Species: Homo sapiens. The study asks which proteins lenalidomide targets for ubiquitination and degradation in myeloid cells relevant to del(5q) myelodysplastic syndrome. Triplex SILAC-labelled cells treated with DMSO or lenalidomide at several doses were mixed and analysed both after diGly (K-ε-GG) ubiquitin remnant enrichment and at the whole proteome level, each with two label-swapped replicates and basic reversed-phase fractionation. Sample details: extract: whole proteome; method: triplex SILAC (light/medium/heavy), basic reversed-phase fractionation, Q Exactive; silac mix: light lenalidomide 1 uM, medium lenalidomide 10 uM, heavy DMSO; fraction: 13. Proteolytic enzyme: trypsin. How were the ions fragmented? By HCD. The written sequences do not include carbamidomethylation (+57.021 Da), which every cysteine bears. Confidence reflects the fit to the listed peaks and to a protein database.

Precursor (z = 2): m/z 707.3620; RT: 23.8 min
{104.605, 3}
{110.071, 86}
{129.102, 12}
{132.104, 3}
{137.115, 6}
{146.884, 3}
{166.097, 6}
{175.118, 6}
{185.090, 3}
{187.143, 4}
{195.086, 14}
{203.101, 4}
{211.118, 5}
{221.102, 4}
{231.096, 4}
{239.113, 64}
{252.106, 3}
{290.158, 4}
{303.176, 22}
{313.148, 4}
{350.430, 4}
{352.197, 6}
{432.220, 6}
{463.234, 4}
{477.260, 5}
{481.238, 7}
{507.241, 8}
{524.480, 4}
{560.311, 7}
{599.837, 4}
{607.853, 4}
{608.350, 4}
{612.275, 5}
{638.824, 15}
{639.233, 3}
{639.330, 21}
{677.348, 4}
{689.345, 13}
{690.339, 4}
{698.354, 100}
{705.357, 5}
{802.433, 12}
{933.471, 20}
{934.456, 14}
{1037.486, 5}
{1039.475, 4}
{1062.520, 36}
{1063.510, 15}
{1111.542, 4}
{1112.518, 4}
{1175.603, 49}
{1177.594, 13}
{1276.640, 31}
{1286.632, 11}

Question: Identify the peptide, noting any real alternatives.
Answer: HTIEMIEKEQR - 99%

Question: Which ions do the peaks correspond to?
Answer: 175.118: y1 +R | 303.176: y2 +Q | 432.220: y3 +E | 560.311: y4 +K | 689.345: y5 +E | 802.433: y6 +I | 933.471: y7 +M | 1062.520: y8 +E | 1175.603: y9 +I | 1276.640: y10 +T | 638.824: y10++ | 239.113: b2 +HT | 352.197: b3 +I | 481.238: b4 +E | 612.275: b5 +M | 1111.542: b9 | 221.102: b2-H2O | 463.234: b4-H2O | 211.118: a2 | 698.354: precursor-H2O++ | 110.071: immonium H | 639.330: y10++ isotope

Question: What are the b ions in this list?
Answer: b2, b3, b4, b5 and b9.

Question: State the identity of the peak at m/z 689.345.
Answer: The ion observed at m/z 689.345 is y5. It represents the last 5 residues (EKEQR), charge 1+.